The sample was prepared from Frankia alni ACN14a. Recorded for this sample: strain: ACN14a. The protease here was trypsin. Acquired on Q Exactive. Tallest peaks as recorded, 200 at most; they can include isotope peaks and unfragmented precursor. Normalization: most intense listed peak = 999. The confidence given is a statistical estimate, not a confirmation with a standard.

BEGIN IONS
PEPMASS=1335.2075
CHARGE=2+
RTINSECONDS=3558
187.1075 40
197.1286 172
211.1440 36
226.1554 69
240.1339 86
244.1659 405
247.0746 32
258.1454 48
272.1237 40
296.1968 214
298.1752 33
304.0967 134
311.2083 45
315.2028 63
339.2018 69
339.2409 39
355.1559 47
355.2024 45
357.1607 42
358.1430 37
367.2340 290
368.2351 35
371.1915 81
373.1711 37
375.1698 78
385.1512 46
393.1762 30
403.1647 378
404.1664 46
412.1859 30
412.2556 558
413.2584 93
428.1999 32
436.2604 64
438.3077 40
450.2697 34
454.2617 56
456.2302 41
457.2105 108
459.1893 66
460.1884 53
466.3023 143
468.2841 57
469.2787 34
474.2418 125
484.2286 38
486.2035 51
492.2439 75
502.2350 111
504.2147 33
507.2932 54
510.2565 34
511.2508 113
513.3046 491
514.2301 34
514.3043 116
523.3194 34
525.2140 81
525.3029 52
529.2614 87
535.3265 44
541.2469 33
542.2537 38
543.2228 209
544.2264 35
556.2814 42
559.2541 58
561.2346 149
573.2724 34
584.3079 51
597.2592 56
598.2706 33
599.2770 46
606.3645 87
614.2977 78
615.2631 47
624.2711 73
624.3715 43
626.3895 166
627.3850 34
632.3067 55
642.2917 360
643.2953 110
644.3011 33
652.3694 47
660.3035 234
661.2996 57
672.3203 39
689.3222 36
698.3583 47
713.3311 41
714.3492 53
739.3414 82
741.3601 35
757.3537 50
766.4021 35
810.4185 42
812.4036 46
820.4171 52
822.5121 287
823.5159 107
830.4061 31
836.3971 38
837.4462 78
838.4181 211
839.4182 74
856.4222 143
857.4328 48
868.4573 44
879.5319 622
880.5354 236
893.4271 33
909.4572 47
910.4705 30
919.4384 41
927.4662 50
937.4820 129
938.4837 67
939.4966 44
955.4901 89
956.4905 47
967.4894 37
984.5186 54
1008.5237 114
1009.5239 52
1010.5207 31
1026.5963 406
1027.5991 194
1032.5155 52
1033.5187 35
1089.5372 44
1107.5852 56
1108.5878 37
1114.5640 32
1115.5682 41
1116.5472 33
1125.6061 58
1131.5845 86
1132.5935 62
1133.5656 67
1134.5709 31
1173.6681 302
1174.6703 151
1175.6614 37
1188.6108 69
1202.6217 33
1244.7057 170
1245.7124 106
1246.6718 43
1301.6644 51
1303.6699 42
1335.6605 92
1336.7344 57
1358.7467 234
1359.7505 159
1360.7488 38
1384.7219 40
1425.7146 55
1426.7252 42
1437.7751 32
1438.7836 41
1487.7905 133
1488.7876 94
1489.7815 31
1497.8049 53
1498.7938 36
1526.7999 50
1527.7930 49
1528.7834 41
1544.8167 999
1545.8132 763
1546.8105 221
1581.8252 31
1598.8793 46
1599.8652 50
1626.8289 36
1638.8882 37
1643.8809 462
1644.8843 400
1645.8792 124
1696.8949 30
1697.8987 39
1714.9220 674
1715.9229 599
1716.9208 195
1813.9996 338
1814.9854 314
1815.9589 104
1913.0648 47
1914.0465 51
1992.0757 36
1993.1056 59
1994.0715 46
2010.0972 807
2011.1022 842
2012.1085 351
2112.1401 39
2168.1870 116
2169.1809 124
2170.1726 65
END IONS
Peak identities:
ion	m/z
y2 +PK	244.17
y3 +A	315.20
y4 +P	412.26
y5 +T	513.30
y6 +I	626.39
y8 +PV	822.51
y9 +G	879.53
y10 +F	1026.60
y11 +F	1173.67
y12 +A	1244.71
y13 +N	1358.75
y14 +E	1487.79
y15 +G	1544.82
y16 +V	1643.88
y17 +A	1714.92
y18 +V	1814.00
y19 +V	1913.06
y20 +P	2010.10
y22 +GT	2168.19
b4	403.16
b5 +V	502.24
b6 +G	559.25
b7 +T	660.30
b8 +P	757.35
b9 +V	856.42
b10 +V	955.49
b12 +AV	1125.61
b15 +GEN	1425.71
y2-H2O	226.16
y3-NH3	298.18
y15-H2O	1526.80
y17-H2O	1696.89
y17-NH3	1697.90
y20-H2O	1992.08
y20-NH3	1993.11
b4-H2O	385.15
b5-H2O	484.23
b6-H2O	541.25
b7-H2O	642.29
b8-H2O	739.34
b9-H2O	838.42
b10-H2O	937.48
b11-H2O	1008.52
b12-H2O	1107.59
a4	375.17
a5	474.24
a7	632.31
internal PV	197.13
internal VGT-H2O	240.13
internal MD	247.07
internal VGT	258.15
internal DVG	272.12
internal PVV	296.20
internal GMD	304.10
internal PVVA	367.23
internal DVGT	373.17
internal PVVAV	466.30
internal PVVA 13C	368.24
b4 13C	404.17
y4 13C	413.26
y5 13C	514.30
b7-H2O 13C	643.30
b7-H2O 13C2	644.30
y8 13C	823.52
b9-H2O 13C	839.42
b9 13C	857.43
y9 13C	880.54
b10-H2O 13C	938.48
b10 13C	956.49
b11-H2O 13C	1009.52
b11-H2O 13C2	1010.52
y10 13C	1027.60
b12-H2O 13C	1108.59
y11 13C	1174.67
y12 13C	1245.71
y13 13C	1359.75
y13 13C2	1360.75
b15 13C	1426.73
y14 13C	1488.79
y14 13C2	1489.78
y15-H2O 13C	1527.79
y15-H2O 13C2	1528.78
y15 13C	1545.81
y15 13C2	1546.81
y16 13C	1644.88
y16 13C2	1645.88
y17 13C	1715.92
y17 13C2	1716.92
y20 13C	2011.10
y20 13C2	2012.11
y22 13C	2169.18
y22 13C2	2170.17
Ranking:
* VGMDVGTPVVAVGENAFFGPVITPAPK (confidence 99%)
Chemical formula: C123H193N29O35S
Calculated mass: 2668.3935 Da
Error: +2.6 ppm
Explained intensity: 75%
Bonds covered: 21 of 26
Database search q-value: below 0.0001
Source protein: DSBA-like thioredoxin domain-containing protein (FRAAL1861, Q0RPM0)
Position in protein: 163-189
Protein's organism: Frankia alni
Neutral mass: 2668.400 Da
Residues whose order the peaks leave open: V1-D4, P20-V21, P26-K27